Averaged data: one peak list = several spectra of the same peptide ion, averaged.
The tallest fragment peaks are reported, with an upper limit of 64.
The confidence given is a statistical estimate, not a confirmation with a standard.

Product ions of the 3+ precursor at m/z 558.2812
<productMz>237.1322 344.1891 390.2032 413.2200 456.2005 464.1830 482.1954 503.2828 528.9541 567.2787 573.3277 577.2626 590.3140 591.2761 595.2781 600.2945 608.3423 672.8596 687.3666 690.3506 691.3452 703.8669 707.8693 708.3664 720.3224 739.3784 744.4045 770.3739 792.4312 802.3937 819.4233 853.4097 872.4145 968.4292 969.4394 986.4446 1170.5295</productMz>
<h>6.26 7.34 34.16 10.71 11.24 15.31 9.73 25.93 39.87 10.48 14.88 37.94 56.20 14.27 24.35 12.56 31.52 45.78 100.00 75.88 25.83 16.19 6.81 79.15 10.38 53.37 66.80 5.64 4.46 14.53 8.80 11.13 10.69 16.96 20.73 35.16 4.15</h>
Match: EGGTHILYDPSISQR, confident
Modified residues: none | Formula: C72H113N21O25 | Backbone bonds with an ion: 8 of 14 | Stretches of unproven order: E1-H5, S13-R15
Fragment ions:
m/z 687.3666: y6
m/z 708.3664: b7
m/z 690.3506: b7-18
m/z 590.3140: y5
m/z 577.2626: b6-18
m/z 986.4446: b9
m/z 390.2032: y3
m/z 503.2828: y4
m/z 691.3452: b7-18 13C
m/z 595.2781: b6
m/z 969.4394: b9-18 13C
m/z 968.4292: b9-18
m/z 464.1830: b5-18
m/z 802.3937: y7
m/z 853.4097: b8-18
m/z 567.2787: a6
m/z 482.1954: b5
m/z 344.1891: y6^2
m/z 1170.5295: b11

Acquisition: Sample organism: Zea mays. The spectra were recorded with CID fragmentation.